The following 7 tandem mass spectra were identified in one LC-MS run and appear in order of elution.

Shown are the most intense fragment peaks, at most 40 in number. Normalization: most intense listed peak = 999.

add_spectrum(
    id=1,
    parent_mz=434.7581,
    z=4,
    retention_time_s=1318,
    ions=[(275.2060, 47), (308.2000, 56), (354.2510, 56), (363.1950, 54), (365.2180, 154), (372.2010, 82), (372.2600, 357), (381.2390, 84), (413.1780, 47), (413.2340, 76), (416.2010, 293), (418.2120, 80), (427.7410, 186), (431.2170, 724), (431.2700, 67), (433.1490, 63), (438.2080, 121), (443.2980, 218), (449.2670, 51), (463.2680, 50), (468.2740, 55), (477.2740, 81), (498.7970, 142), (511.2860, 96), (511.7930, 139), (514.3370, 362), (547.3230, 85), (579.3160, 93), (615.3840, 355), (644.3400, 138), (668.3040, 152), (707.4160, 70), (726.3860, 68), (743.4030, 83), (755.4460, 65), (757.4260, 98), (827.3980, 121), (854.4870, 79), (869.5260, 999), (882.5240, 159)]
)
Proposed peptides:
1) PITREEKPAVTAAPKK: 0.99
Modified residues: none
Explained intensity: 36%
Assignments: 275.2060 [y2]; 308.2000 [y6^2]; 354.2510 [y3-18]; 372.2600 [y3]; 427.7410 [b7^2]; 443.2980 [y4]; 511.2860 [int(PAVTAA)]; 511.7930 [b9^2]; 514.3370 [y5]; 579.3160 [b5-18]; 615.3840 [y6]; 726.3860 [b6]; 854.4870 [b7]; 882.5240 [y9]

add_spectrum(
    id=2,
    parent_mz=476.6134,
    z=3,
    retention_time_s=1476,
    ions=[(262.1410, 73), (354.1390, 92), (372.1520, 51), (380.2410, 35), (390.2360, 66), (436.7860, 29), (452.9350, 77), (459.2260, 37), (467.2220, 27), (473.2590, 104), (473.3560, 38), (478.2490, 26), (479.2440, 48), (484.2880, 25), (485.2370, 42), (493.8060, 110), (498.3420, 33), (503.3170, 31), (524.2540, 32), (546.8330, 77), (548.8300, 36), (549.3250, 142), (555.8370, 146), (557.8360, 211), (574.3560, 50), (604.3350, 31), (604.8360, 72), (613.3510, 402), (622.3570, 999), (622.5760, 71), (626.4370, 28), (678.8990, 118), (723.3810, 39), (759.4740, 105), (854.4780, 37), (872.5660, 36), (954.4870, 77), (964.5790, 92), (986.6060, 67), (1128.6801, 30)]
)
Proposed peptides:
1) AIEQNLGKALKKD: 0.99
Modified residues: none
Explained intensity: 73%
Protein's organism: Camelus dromedarius
Assignments: 262.1410 [y2]; 354.1390 [int(EQN-18)]; 372.1520 [int(EQN)]; 380.2410 [y7^2]; 390.2360 [y3]; 436.7860 [y8^2]; 452.9350 [y12^3]; 485.2370 [int(IEQN)]; 493.8060 [y9^2]; 503.3170 [y4]; 548.8300 [y10-18^2]; 549.3250 [y10-17^2]; 557.8360 [y10^2]; 574.3560 [y5]; 613.3510 [y11-18^2]; 622.3570 [y11^2]; 678.8990 [y12^2]; 759.4740 [y7]; 854.4780 [b8]; 872.5660 [y8]; 986.6060 [y9]

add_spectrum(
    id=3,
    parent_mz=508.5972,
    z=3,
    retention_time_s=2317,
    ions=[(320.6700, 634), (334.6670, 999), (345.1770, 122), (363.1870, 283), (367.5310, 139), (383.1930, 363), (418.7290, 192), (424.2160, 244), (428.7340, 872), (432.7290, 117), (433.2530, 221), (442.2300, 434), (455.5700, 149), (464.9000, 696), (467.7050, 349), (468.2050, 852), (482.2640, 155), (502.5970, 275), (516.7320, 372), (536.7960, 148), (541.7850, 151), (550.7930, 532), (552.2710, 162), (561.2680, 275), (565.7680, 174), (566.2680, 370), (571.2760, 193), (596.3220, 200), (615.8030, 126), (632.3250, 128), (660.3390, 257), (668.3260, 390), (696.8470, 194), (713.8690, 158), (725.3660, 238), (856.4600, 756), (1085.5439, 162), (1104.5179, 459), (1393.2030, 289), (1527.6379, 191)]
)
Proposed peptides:
1) PSKEPEPVVHYEI: 0.99
Modified residues: none
Explained intensity: 53%
Protein's organism: Camelus dromedarius
Assignments: 334.6670 [b6^2]; 345.1770 [int(SKE)]; 383.1930 [b7^2]; 428.7340 [y7^2]; 432.7290 [b8^2]; 433.2530 [int(PVVH)]; 442.2300 [b4]; 482.2640 [b9^2]; 502.5970 [parent-18^3]; 541.7850 [y9^2]; 550.7930 [b10^2]; 561.2680 [y4]; 596.3220 [int(PVVHY)]; 632.3250 [b11^2]; 660.3390 [y5]; 668.3260 [b6]; 696.8470 [b12^2]; 713.8690 [y12^2]; 725.3660 [int(PVVHYE)]; 856.4600 [y7]

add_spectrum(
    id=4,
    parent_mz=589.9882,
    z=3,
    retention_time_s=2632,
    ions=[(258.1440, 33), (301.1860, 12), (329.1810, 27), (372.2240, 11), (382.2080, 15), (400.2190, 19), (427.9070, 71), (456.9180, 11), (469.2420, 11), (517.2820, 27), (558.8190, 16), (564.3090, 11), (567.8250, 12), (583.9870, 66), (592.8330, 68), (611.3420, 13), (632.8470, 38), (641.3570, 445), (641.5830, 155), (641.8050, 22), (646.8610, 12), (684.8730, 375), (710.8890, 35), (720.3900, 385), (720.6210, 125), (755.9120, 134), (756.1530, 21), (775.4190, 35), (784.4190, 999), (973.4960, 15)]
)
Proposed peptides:
1) SLGAASPPLAEAGAPRRF: 0.90
Modified residues: none
Explained intensity: 83%
Protein's organism: Camelus dromedarius
Assignments: 258.1440 [b3]; 301.1860 [a4]; 329.1810 [b4]; 372.2240 [a5]; 382.2080 [b5-18]; 400.2190 [b5]; 469.2420 [b6-18]; 583.9870 [parent-18^3]; 592.8330 [y11^2]; 632.8470 [y12-17^2]; 641.3570 [y12^2]; 684.8730 [y13^2]; 720.3900 [y14^2]; 755.9120 [y15^2]; 775.4190 [y16-18^2]; 784.4190 [y16^2]

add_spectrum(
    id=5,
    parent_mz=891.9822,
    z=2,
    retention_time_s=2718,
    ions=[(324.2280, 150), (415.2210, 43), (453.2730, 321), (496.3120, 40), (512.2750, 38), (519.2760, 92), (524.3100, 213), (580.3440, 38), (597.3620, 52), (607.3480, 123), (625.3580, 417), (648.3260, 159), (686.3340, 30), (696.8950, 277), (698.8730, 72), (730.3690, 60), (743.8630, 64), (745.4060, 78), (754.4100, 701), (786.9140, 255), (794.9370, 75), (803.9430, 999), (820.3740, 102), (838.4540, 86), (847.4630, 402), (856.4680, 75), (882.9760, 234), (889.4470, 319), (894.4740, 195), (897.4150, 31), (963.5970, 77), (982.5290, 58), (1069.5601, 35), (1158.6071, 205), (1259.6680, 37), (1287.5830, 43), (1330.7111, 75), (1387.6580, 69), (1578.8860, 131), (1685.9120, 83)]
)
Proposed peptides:
1) PLLEATPKLGDEKDVSA: 0.99
Modified residues: none
Explained intensity: 82%
Protein's organism: Camelus dromedarius
Assignments: 324.2280 [b3]; 415.2210 [int(LEAT)]; 453.2730 [b4]; 496.3120 [a5]; 519.2760 [y5]; 524.3100 [b5]; 597.3620 [a6]; 607.3480 [b6-18]; 625.3580 [b6]; 648.3260 [y6]; 696.8950 [b13^2]; 730.3690 [y14^2]; 745.4060 [b14-18^2]; 754.4100 [b14^2]; 786.9140 [y15^2]; 794.9370 [b15-18^2]; 803.9430 [b15^2]; 820.3740 [y8]; 838.4540 [b16-18^2]; 847.4630 [b16^2]; 882.9760 [parent-18^2]; 963.5970 [b9]; 1158.6071 [y11]; 1259.6680 [y12]; 1330.7111 [y13]; 1685.9120 [y16]

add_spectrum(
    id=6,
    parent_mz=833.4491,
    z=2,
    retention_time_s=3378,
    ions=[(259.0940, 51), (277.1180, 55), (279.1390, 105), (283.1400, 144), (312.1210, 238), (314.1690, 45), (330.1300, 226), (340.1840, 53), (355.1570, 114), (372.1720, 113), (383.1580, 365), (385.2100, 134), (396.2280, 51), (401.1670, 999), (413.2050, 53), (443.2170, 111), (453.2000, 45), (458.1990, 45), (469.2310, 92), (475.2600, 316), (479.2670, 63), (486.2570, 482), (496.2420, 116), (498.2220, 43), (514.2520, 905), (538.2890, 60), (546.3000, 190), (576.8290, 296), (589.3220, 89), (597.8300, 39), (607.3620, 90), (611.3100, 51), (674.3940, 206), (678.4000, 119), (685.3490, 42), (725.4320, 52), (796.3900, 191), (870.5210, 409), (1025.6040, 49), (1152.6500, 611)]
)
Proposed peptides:
1) EEAALPGQPVKAPVM[+15.9949]L: 0.99
Modified residues: oxidation on M15
Explained intensity: 84%
Protein's organism: Camelus dromedarius
Assignments: 259.0940 [b2]; 279.1390 [y2]; 283.1400 [int(PGQ)]; 312.1210 [b3-18]; 330.1300 [b3]; 383.1580 [b4-18]; 385.2100 [int(EAAL)]; 396.2280 [int(LPGQ)]; 401.1670 [b4]; 475.2600 [y4]; 479.2670 [int(PGQPV)]; 486.2570 [a5]; 496.2420 [b5-18]; 514.2520 [b5]; 546.3000 [y5]; 576.8290 [y11^2]; 607.3620 [int(PGQPVK)]; 611.3100 [b6]; 674.3940 [y6]; 796.3900 [b8]; 870.5210 [y8]; 1152.6500 [y11]

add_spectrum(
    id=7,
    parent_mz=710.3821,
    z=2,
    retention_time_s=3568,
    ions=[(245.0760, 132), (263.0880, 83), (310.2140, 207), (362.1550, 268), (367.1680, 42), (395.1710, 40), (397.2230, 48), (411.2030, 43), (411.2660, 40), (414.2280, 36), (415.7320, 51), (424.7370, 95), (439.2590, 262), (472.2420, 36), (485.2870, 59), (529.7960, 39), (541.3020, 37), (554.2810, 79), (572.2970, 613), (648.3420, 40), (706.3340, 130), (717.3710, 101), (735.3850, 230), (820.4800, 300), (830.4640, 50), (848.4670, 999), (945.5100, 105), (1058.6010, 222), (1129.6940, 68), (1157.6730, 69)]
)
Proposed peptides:
1) SRGAIYSIPIVED: 0.99
Modified residues: none
Explained intensity: 89%
Protein's organism: Camelus dromedarius
Assignments: 245.0760 [y2-18]; 263.0880 [y2]; 310.2140 [int(PIV)]; 362.1550 [y3]; 411.2660 [int(SIPI)]; 415.7320 [b8-18^2]; 424.7370 [b8^2]; 439.2590 [int(PIVE)]; 485.2870 [b5]; 529.7960 [b10^2]; 554.2810 [y5-18]; 572.2970 [y5]; 648.3420 [b6]; 717.3710 [b7-18]; 735.3850 [b7]; 820.4800 [a8]; 830.4640 [b8-18]; 848.4670 [b8]; 945.5100 [b9]; 1058.6010 [b10]; 1157.6730 [b11]

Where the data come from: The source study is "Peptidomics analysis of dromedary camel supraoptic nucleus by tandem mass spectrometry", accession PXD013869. This one is from Camelus dromedarius. Conditions of this sample: run type: fraction series; material: supraoptic nucleus; setting: summer; extract: aqueous 2,5-dihydroxybenzoic acid extract, C18 HPLC fraction. Digestion: none; peptides measured without protease treatment. Instrument = impact HD.